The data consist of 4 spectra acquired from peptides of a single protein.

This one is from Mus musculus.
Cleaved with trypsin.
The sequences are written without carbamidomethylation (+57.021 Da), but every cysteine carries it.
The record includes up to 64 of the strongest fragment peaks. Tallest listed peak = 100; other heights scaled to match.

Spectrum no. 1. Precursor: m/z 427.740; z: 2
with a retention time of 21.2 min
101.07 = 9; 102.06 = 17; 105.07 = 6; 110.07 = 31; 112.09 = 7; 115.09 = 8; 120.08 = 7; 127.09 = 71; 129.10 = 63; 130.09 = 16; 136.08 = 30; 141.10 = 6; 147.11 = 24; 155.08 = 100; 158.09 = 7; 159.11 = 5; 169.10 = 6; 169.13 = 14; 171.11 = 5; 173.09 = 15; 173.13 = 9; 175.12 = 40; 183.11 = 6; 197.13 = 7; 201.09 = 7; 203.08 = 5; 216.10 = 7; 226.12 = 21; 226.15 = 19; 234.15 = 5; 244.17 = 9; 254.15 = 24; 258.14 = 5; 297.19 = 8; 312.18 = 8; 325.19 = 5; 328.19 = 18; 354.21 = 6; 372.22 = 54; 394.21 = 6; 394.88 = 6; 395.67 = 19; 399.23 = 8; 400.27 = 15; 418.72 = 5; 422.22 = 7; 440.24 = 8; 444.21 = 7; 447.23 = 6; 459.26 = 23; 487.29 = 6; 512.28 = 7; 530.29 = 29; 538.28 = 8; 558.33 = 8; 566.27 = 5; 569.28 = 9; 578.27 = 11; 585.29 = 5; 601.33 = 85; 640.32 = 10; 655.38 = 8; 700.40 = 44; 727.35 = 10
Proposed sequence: GPVAASPQK 99%
Identified fragments:
immonium Q 101.07
a2 127.09
y1-H2O 129.10
y1-NH3 130.09
y1 147.11
b2 155.08
int(PV-CO) 169.13
int(VA) 171.11
int(PV) 197.13
int(PQ) 226.12
a3 226.15
b3 254.15
y2-NH3 258.14
a4 297.19
b4 325.19
y3-H2O 354.21
y3 372.22
y8 2+ 399.23
y4 459.26
y5-H2O 512.28
y5 530.29
y6 601.33
y7 700.40
Likely also present: KAEDLSAEQHR [z=3] - y1 175.12, y2 312.18, y3 440.24, b4 444.21, y4 569.28, y5 640.32, y6 727.35

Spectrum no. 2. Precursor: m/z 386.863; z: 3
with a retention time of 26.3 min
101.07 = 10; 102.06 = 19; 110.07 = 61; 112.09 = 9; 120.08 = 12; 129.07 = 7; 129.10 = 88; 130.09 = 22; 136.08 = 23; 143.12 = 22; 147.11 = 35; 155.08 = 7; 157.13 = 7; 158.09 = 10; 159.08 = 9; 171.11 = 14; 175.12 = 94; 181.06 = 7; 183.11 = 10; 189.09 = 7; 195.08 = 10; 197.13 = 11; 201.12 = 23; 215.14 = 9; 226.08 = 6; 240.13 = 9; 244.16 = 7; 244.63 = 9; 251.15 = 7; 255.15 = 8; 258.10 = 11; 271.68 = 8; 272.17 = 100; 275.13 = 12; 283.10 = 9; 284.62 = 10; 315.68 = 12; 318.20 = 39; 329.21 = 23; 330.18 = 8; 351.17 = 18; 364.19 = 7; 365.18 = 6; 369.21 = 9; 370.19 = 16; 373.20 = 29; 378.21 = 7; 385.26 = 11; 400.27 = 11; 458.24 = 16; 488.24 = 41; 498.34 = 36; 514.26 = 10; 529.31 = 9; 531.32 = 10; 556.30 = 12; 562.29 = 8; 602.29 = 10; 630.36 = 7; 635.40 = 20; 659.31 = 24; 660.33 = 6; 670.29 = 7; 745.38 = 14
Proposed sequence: ENGIDTEKPR 99%
Identified fragments:
a1 102.06
immonium R-NH3 112.09
y1-NH3 158.09
y1 175.12
b2-H2O 226.08
y2-NH3 255.15
y2 272.17
b3-H2O 283.10
y5 2+ 315.68
y6-H2O 2+ 364.19
y6 2+ 373.20
y3 400.27
y4 529.31
y5 630.36
y6 745.38

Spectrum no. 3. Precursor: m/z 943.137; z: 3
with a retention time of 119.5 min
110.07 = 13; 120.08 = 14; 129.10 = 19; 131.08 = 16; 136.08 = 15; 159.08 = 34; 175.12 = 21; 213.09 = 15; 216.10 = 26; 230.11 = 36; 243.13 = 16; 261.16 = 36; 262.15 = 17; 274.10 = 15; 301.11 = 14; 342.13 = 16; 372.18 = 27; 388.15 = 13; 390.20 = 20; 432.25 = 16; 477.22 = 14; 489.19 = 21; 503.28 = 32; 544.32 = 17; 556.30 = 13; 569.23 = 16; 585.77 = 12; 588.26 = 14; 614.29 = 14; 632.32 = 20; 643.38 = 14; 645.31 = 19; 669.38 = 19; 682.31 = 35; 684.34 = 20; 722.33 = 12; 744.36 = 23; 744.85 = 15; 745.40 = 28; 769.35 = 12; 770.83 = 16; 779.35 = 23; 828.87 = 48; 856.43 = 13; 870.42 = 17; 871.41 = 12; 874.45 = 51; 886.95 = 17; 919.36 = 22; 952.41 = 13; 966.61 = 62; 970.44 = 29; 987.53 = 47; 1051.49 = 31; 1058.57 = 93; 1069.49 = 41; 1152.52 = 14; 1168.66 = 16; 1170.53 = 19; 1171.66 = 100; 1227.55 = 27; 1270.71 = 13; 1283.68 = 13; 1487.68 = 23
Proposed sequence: SQESHISNSVTSGENVIAIELELENK 99%
Identified fragments:
immonium H 110.07
y1-H2O 129.10
y2 2+ 131.08
b2 216.10
int(IE) 243.13
y2 261.16
int(SGE) 274.10
int(GEN) 301.11
y3-H2O 372.18
int(SGEN) 388.15
y3 390.20
y4 503.28
b5 569.23
b11 2+ 585.77
y5 632.32
b6 682.31
b14 2+ 722.33
y6 745.40
b7 769.35
b15-NH3 2+ 770.83
b15 2+ 779.35
b16 2+ 828.87
y7-H2O 856.43
y7 874.45
b9-H2O 952.41
y8 987.53
b10-H2O 1051.49
y9 1058.57
b10 1069.49
b11-H2O 1152.52
b11 1170.53
y10 1171.66
y11 1270.71

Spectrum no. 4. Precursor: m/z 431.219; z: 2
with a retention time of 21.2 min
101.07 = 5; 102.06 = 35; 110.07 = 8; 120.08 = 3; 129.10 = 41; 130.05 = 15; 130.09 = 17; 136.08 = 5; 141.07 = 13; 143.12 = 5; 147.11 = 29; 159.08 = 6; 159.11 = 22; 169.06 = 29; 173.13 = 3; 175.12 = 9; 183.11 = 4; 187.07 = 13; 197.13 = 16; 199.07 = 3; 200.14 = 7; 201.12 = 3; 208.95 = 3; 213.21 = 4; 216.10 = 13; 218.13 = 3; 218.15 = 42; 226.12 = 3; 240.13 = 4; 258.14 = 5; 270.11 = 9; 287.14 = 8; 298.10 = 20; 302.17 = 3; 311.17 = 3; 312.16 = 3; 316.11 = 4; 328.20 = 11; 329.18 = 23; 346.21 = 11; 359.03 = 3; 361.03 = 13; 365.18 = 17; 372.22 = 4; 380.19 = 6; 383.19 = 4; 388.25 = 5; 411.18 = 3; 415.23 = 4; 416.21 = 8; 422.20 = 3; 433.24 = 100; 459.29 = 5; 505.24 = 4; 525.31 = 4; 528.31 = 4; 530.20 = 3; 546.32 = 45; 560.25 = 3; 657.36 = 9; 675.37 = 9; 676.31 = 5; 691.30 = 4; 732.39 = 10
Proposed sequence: EGELSQAK 99%
Identified fragments:
immonium Q 101.07
a1 102.06
y1-H2O 129.10
y1-NH3 130.09
y1 147.11
a2 159.08
b2-H2O 169.06
b2 187.07
y2-H2O 200.14
y2-NH3 201.12
int(SQ) 216.10
y2 218.15
int(SQA) 287.14
b3-H2O 298.10
b3 316.11
y3-H2O 328.20
y3-NH3 329.18
y3 346.21
b4-H2O 411.18
y4-H2O 415.23
y4-NH3 416.21
y4 433.24
y5-H2O 528.31
y5 546.32
y6-H2O 657.36
y6 675.37
y7 732.39

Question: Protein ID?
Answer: A-kinase anchor protein 5 (Akap5, D3YVF0).

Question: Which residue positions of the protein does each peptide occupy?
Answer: GPVAASPQK (17-25), SQESHISNSVTSGENVIAIELELENK (187-212), EGELSQAK (369-376), ENGIDTEKPR (637-646).

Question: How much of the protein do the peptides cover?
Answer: Out of 745 residues, 53; that is 7%.